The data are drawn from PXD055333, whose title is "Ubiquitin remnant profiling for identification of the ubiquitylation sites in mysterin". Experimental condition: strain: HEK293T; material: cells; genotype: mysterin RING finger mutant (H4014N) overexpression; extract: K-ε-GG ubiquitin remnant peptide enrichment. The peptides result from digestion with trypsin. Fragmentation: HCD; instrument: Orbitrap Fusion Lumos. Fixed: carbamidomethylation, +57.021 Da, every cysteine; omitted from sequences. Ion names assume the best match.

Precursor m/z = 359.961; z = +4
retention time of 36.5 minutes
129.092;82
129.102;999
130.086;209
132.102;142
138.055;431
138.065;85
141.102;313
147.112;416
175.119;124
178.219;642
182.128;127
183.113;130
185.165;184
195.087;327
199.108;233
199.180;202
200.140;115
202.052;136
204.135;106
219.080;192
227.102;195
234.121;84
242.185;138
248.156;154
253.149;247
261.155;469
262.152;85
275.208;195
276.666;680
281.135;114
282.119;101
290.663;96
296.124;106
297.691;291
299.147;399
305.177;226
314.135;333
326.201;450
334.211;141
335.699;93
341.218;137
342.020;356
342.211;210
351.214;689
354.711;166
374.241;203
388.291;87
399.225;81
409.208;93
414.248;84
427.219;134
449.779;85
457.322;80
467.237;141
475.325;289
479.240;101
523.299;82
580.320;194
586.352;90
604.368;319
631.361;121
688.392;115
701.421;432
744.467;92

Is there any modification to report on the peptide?
The answer is yes: a diglycine remnant of ubiquitin on K4.

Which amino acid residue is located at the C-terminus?
Lysine (K).

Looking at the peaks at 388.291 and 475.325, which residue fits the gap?
The gap amounts to 87.034; the matching residue is serine (S) at residue mass 87.032.

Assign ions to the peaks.
y1-H2O 129.10
y1-NH3 130.09
y1 147.11
b2 195.09
y2 275.21
b3 282.12
PES-H2O internal 296.12
PES internal 314.14
y6-H2O²⁺ 342.21
y6²⁺ 351.21
y3 388.29
PESL internal 427.22
y4 475.33
y5-H2O 586.35
y5 604.37
y6 701.42

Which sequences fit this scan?
HGSK(+114.04)LVPESLKK 0.99

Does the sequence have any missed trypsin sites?
Yes, 1; the enzyme did not cut after K11.